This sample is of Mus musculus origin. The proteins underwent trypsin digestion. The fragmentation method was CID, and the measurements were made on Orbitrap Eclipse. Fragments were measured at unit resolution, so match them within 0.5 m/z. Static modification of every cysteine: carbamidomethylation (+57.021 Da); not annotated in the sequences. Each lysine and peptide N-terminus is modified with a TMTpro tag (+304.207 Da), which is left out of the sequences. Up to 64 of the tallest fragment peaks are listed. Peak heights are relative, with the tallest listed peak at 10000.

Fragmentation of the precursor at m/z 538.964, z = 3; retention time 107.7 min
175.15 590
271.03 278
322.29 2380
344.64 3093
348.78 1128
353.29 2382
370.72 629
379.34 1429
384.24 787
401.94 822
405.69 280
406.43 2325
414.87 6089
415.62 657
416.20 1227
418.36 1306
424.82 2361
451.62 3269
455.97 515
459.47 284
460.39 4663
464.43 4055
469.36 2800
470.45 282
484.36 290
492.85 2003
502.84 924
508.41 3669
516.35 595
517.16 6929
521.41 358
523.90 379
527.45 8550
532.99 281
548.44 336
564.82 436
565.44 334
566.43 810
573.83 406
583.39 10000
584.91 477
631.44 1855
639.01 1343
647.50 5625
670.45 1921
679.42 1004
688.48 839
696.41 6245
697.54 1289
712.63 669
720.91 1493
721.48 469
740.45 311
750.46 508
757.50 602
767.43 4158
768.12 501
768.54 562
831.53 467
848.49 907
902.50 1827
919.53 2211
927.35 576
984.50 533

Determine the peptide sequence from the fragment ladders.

Since the precursor at m/z 538.964 has charge 3+, its neutral mass is 1613.870 Da.

y series, C-terminal end first, starting from the mass of water plus a proton (19.018):
y1 175.15: +156.13 = R
y2 322.29: +147.14 = F
y3 469.36: +147.07 = F
y4 583.39: +114.03 = N
y5 696.41: +113.02 = L/I
y6 767.43: +71.02 = A
y7 927.35: +159.92 = C(+57.02)
y8 984.50: +57.15 = G
Subtract the last y ion from the whole peptide (MH+): 630.38 = a gap consistent with Y + Y, after taking off the terminal +304.21

From the N-terminus, the b series, with one proton (1.007) as its origin:
b1 418.36: +417.35 = L/I with the terminal +304.21
b3 631.44: +213.08 = a gap that could be G + R, or N + V
b4 688.48: +57.04 = G
b5 848.49: +160.01 = C(+57.02)
b6 919.53: +71.04 = A

Result: L[213.08 Da]GCALNFFR, incomplete where a mass is shown. L = Leu or Ile.

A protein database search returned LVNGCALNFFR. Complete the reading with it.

213.08 = VN (calculated 213.111)
The peptide's calculated mass is 1613.867 Da.

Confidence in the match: high
Fragment matches: 175.15 = y1+; 322.29 = y2+; 348.78 = y5++; 384.24 = y6++; 418.36 = b1+; 424.82 = b5++; 460.39 = b6++; 464.43 = y7++; 469.36 = y3+; 470.45 = y3+ isotope; 492.85 = y8++; 517.16 = b7++; 564.82 = b8-H2O++; 573.83 = b8++; 583.39 = y4+; 631.44 = b3+; 647.50 = b9++; 670.45 = b4-H2O+; 679.42 = y5-NH3+; 688.48 = b4+; 696.41 = y5+; 697.54 = y5+ isotope; 720.91 = b10++; 750.46 = y6-NH3+; 767.43 = y6+; 848.49 = b5+; 902.50 = b6-NH3+; 919.53 = b6+; 927.35 = y7+; 984.50 = y8+